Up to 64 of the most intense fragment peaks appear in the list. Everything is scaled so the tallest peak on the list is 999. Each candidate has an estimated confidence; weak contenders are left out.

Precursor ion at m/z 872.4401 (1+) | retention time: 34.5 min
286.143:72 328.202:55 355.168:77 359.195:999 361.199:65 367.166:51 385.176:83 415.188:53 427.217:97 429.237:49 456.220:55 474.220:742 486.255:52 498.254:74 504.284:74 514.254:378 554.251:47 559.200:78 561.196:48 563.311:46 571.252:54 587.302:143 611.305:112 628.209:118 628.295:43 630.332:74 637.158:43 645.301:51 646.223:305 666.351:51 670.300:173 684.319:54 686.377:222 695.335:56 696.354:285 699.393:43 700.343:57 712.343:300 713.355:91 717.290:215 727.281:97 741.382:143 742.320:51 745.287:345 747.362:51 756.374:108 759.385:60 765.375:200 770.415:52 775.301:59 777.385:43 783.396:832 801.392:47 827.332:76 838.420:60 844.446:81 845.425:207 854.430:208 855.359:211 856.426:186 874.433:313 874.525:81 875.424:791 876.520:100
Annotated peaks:
b3+ 286.14
y4+ 359.20
internal-DPTA 385.18
internal-LDPT 427.22
y5-H2O+ 456.22
y5+ 474.22
a5+ 486.26
b5+ 514.25
y6+ 587.30
b6+ 611.31
y7+ 686.38
b7+ 712.34
b7+ M+1 713.36
b8-H2O+ 765.38
b8+ 783.40
precursor-H2O+ 854.43
Match: GEVLDPTAA [0.99]
PTMs: none; Formula: C37H61N9O15; Calculated mass: 871.4287 Da; Mass error: +4.7 ppm; Matched intensity: 45%; Bond coverage: 7 of 8; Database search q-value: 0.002; Protein match: RUS family member 1 (RUSF1, Q96GQ5); Location: 303-311; Precursor neutral mass: 871.433 Da

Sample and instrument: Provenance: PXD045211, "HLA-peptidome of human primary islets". The material is from Homo sapiens. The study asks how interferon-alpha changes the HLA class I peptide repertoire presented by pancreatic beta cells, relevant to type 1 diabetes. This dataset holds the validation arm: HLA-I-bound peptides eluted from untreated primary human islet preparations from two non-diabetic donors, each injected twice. The sample: material: pancreatic islets; clinical group: non-diabetic donor; treatment: none (untreated); extract: HLA class I-bound peptides (W6/32 immunoprecipitation). Data were acquired on peptides that had not been treated with a protease. Mass spectrometer: timsTOF SCP.